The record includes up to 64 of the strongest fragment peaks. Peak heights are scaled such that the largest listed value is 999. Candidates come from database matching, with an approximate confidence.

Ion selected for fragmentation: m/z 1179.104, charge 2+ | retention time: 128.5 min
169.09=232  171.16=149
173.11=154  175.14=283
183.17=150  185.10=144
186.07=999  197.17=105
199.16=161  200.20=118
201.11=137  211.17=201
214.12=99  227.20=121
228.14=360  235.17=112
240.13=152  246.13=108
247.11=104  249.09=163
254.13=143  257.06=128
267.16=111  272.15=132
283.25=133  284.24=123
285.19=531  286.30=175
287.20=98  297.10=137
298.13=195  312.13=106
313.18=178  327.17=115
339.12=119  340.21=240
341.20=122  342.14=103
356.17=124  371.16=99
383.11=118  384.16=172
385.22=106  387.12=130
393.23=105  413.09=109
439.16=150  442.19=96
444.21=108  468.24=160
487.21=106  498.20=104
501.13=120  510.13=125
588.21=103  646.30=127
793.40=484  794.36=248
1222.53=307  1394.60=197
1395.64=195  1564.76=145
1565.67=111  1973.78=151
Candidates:
1) ANVVFFDGITAGEKDFSTLVAR: 0.90
Modified residues: none | Explained intensity: 44% | Cleavages seen: 8 of 21 | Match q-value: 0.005 | Observed mass: 2356.193 Da | Termini: one end was not made by the enzyme | Order taken from the database: A1-N2, F5-I9, T10-A11, G12-F16, S17-V20
Explained peaks:
169.09  b(2)-NH3
175.14  y(1)
186.07  b(2)
228.14  y(2)-H2O
246.13  y(2)
257.06  a(3)
267.16  b(3)-H2O
285.19  b(3)
327.17  y(3)-H2O
356.17  a(4)
384.16  b(4)
646.30  y(6)
793.40  y(7) or b(7)
1222.53  y(11)
1394.60  y(13)
1395.64  y(13) isotope
1564.76  y(15) or b(15)
1973.78  y(18)

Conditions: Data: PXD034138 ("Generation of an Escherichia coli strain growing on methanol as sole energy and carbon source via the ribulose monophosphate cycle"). Organism of origin: Escherichia coli. Recorded for this sample: material: cells. Digest: trypsin. Run on Orbitrap Fusion Lumos. Fragment tolerance: 0.5 m/z.